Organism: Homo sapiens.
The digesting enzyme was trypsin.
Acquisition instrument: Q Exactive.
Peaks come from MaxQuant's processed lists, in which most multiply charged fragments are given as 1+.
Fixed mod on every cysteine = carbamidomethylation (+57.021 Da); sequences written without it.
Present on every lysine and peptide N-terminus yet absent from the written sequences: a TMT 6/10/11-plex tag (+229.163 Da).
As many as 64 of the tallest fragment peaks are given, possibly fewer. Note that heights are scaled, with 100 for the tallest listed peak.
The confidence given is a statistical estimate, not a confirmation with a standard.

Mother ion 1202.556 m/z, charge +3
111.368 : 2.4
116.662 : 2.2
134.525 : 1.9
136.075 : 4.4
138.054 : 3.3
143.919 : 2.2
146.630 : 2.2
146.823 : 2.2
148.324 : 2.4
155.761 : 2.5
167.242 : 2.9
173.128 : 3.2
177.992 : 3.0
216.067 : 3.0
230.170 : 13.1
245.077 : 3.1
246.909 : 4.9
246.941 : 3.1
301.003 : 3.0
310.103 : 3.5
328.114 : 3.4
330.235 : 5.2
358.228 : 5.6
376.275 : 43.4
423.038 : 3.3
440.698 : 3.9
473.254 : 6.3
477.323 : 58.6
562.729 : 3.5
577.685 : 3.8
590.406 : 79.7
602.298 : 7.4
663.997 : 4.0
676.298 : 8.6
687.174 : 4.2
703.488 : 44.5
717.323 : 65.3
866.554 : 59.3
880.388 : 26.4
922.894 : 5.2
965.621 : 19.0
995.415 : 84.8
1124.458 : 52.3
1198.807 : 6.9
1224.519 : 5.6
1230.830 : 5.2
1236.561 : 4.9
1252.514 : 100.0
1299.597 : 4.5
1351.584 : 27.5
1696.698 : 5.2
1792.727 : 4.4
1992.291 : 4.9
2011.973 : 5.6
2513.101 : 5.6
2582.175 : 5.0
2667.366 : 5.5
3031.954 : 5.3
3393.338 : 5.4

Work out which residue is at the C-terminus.
That is lysine (K).

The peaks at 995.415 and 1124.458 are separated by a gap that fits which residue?
The residue matching the gap of 129.043 is glutamate (E), residue mass 129.043.

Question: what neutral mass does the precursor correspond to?
3604.646 Da; that is (m/z − 1.00728) times 3.

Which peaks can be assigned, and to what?
ion	m/z
y1 +K	376.275
y2 +T	477.323
y3 +L	590.406
y4 +I	703.488
y5 +Y	866.554
y6 +V	965.621
b1 +Q	358.228
b2 +D	473.254
b3 +E	602.298
b4 +D	717.323
b5 +Y	880.388
b6 +D	995.415
b7 +E	1124.458
b8 +Q	1252.514
b9 +V	1351.584
b12 +EES	1696.698
a1	330.235
a8	1224.519
int DE	245.077
Y immonium	136.075
intact tag	230.170

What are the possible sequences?
QDEDYDEQVEESLQDEDDNDVYILTK
Conf.: 99%

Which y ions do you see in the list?
y1, y2, y3, y4, y5 and y6.